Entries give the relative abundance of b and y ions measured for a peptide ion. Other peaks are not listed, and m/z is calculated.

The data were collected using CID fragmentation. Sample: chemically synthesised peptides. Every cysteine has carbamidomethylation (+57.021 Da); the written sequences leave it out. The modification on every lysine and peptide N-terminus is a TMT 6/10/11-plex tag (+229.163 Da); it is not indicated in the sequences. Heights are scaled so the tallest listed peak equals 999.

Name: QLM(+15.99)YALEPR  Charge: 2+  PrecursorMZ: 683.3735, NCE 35
272.172 (999)(y2) 358.229 (150)(b1) 401.214 (20)(y3) 471.313 (110)(b2) 514.298 (30)(y4) 585.336 (40)(y5) 618.348 (50)(b3) 748.399 (70)(y6) 781.412 (40)(b4) 852.449 (70)(b5)
895.434 (50)(y7) 965.533 (100)(b6) 1008.518 (80)(y8) 1094.575 (979)(b7) 1191.628 (20)(b8)

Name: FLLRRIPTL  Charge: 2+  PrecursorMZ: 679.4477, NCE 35
233.150 (10)(y2) 330.202 (90)(y3) 377.239 (130)(b1) 378.248 (30)(y6^2) 380.258 (30)(b4^2) 434.790 (10)(y7^2) 443.286 (50)(y4) 458.308 (240)(b5^2) 490.323 (100)(b2) 491.332 (50)(y8^2)
514.850 (170)(b6^2) 563.377 (30)(b7^2) 599.388 (280)(y5) 603.407 (90)(b3) 613.900 (999)(b8^2) 755.489 (40)(y6) 759.508 (110)(b4) 868.573 (40)(y7) 915.609 (60)(b5) 981.657 (70)(y8)
1028.693 (20)(b6)

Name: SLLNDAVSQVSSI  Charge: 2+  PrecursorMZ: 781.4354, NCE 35
306.166 (32)(y3) 405.234 (63)(y4) 430.286 (32)(b2) 533.293 (32)(y5) 543.370 (48)(b3) 620.325 (508)(y6) 657.413 (48)(b4) 719.393 (63)(y7) 843.477 (143)(b6) 942.546 (999)(b7)
1019.500 (32)(y10) 1029.578 (63)(b8) 1132.584 (48)(y11) 1157.636 (159)(b9) 1256.705 (143)(b10) 1343.737 (16)(b11)

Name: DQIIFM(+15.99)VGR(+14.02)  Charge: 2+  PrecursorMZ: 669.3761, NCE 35
189.135 (30)(y1) 246.156 (50)(y2) 345.224 (929)(y3) 376.710 (10)(y6^2) 473.256 (500)(b2) 492.260 (70)(y4) 497.281 (110)(y8^2) 586.340 (749)(b3) 699.424 (999)(b4) 752.412 (340)(y6)
846.492 (629)(b5) 865.496 (200)(y7) 993.555 (779)(y8) 1092.596 (200)(b7) 1149.618 (340)(b8)

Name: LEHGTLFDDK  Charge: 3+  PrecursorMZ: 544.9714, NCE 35
303.668 (20)(y3^2) 305.182 (140)(b3^2) 333.692 (170)(b4^2) 343.254 (20)(b1) 376.276 (509)(y1) 377.203 (130)(y4^2) 384.216 (659)(b5^2) 433.745 (60)(y5^2) 440.758 (899)(b6^2) 472.297 (130)(b2)
484.269 (40)(y6^2) 491.303 (579)(y2) 512.779 (60)(y7^2) 514.292 (460)(b7^2) 571.806 (460)(b8^2) 581.309 (40)(y8^2) 606.330 (999)(y3) 609.356 (260)(b3) 629.319 (270)(b9^2) 645.830 (70)(y9^2)
666.377 (100)(b4) 753.398 (929)(y4) 767.425 (80)(b5) 866.482 (180)(y5) 880.509 (60)(b6) 967.530 (30)(y6) 1024.551 (10)(y7)

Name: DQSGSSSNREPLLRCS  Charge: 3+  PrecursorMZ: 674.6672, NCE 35
266.081 (42)(y2) 324.679 (21)(y5^2) 345.197 (340)(b1) 373.205 (42)(y6^2) 422.182 (128)(y3) 473.256 (85)(b2) 515.777 (42)(y8^2) 535.266 (128)(y4) 560.288 (191)(b3) 572.798 (106)(y9^2)
574.778 (446)(b9^2) 616.314 (149)(y10^2) 617.309 (234)(b4) 639.300 (510)(b10^2) 648.350 (149)(y5) 659.830 (149)(y11^2) 687.826 (64)(b11^2) 703.346 (21)(y12^2) 704.341 (191)(b5) 731.857 (128)(y13^2)
744.368 (617)(b12^2) 745.403 (999)(y6) 775.373 (149)(y14^2) 791.373 (149)(b6) 800.910 (659)(b13^2) 839.402 (829)(y15^2) 874.445 (234)(y7) 878.405 (128)(b7) 992.448 (64)(b8)

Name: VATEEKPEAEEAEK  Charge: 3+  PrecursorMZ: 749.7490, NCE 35
329.239 (180)(b1) 376.276 (280)(y1) 400.276 (130)(b2) 501.323 (70)(b3) 505.318 (120)(y2) 558.837 (490)(b6^2) 566.290 (60)(y8^2) 576.355 (320)(y3) 607.363 (40)(b7^2) 630.366 (210)(b4)
671.885 (719)(b8^2) 705.398 (250)(y4) 707.403 (210)(b9^2) 759.409 (240)(b5) 771.924 (230)(b10^2) 809.440 (310)(y10^2) 834.441 (200)(y5) 836.446 (490)(b11^2) 871.964 (110)(b12^2) 873.962 (80)(y11^2)
905.478 (390)(y6) 924.486 (190)(y12^2) 936.486 (360)(b13^2) 960.004 (999)(y13^2) 1034.520 (60)(y7) 1116.667 (80)(b6) 1131.573 (509)(y8) 1342.762 (50)(b8)

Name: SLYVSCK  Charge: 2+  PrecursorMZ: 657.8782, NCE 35
317.202 (370)(b1) 376.276 (200)(y1) 430.286 (440)(b2) 536.306 (280)(y2) 593.350 (889)(b3) 623.338 (999)(y3) 692.418 (480)(b4) 722.407 (719)(y4) 779.450 (180)(b5) 885.470 (709)(y5)
939.481 (70)(b6) 998.554 (330)(y6)